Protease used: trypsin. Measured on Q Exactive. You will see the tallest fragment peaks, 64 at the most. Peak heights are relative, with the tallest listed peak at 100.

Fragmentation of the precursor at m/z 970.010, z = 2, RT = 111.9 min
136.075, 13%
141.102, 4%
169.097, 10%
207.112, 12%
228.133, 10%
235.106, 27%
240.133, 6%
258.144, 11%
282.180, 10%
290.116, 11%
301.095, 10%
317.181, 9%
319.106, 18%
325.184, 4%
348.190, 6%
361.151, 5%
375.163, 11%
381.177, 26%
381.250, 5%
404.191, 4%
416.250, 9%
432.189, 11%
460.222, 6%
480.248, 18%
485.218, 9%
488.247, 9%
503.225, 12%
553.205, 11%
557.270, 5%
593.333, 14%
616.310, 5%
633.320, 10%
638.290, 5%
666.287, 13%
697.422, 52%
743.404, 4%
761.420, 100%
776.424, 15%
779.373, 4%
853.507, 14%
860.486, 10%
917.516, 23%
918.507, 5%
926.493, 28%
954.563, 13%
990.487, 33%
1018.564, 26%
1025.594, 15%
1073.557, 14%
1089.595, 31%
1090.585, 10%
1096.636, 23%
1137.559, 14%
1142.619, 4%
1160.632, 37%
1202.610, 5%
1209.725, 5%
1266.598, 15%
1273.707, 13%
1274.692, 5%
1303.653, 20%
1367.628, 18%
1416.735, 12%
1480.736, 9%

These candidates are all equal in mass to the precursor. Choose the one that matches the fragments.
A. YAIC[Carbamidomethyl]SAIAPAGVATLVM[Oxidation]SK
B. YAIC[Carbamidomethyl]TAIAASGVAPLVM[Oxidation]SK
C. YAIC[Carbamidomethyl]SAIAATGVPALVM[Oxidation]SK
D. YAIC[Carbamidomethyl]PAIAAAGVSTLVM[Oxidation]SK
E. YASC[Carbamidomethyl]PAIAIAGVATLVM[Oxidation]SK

The answer is C, YAIC[Carbamidomethyl]SAIAATGVPALVM[Oxidation]SK. Matched fragment ions of the b and y series: 10 for A, 8 for B, 14 for C, 5 for D and 4 for E.

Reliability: high, 99%
Peak labels: 136.075 is imm(Y), 141.102 is int. PA-CO, 169.097 is int. PA, 207.112 is a(2), 235.106 is b(2), 240.133 is int. TGV-H2O, 258.144 is int. TGV, 282.180 is int. PAL, 301.095 is int. C[Carbamidomethyl]SA-H2O, 317.181 is y(3)-CH4SO, 319.106 is int. C[Carbamidomethyl]SA, 325.184 is int. GVPA, 348.190 is b(3), 361.151 is int. IC[Carbamidomethyl]S, 381.177 is y(3), 381.250 is int. VPAL, 416.250 is y(4)-CH4SO, 432.189 is int. AIC[Carbamidomethyl]S, 480.248 is y(4), 593.333 is y(5), 666.287 is b(6), 697.422 is y(7)-CH4SO, 743.404 is y(7)-H2O, 761.420 is y(7), 779.373 is b(7), 853.507 is y(9)-CH4SO, 860.486 is y(8), 917.516 is y(9), 954.563 is y(10)-CH4SO, 1018.564 is y(10), 1025.594 is y(11)-CH4SO, 1089.595 is y(11), 1096.636 is y(12)-CH4SO, 1142.619 is y(12)-H2O, 1160.632 is y(12), 1273.707 is y(13)